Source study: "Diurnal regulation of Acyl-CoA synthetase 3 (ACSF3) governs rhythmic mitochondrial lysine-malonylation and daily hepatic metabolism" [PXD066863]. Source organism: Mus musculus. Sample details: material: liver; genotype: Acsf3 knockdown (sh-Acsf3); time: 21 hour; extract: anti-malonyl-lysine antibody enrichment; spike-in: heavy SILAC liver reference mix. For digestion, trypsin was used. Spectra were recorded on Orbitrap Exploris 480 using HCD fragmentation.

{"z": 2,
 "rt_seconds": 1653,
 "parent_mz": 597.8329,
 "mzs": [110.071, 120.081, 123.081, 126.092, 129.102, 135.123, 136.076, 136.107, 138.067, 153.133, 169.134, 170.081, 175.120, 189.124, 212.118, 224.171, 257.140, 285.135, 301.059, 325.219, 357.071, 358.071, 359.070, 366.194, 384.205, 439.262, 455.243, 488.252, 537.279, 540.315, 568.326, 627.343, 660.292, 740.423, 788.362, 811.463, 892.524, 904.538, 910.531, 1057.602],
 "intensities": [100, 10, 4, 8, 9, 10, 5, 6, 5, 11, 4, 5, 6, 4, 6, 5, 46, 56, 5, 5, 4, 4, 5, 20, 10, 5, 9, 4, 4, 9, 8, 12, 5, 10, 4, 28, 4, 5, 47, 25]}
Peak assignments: 153.133 = y1; 224.171 = y2; 325.219 = y3; 439.262 = y4; 540.315 = y5; 627.343 = y6; 740.423 = y7; 811.463 = y8; 910.531 = y9; 1057.602 = y10; 285.135 = b2; 384.205 = b3; 455.243 = b4; 568.326 = b5; 135.123 = y1-H2O; 136.107 = y1-NH3; 892.524 = y9-H2O; 366.194 = b3-H2O; 257.140 = a2; 110.071 = Imm-H; 120.081 = Imm-F
Sequence: HFVALSTNTAK[+6.0201] - very high, 99%
Modifications: a heavy SILAC label on K11 | Chemical formula: C47[13C]6H85N15O16 | Precursor error: +1.0 ppm | Intensity explained: 82% | Cleavages seen: 10 of 10 | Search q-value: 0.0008 | Precursor neutral mass: 1193.651 Da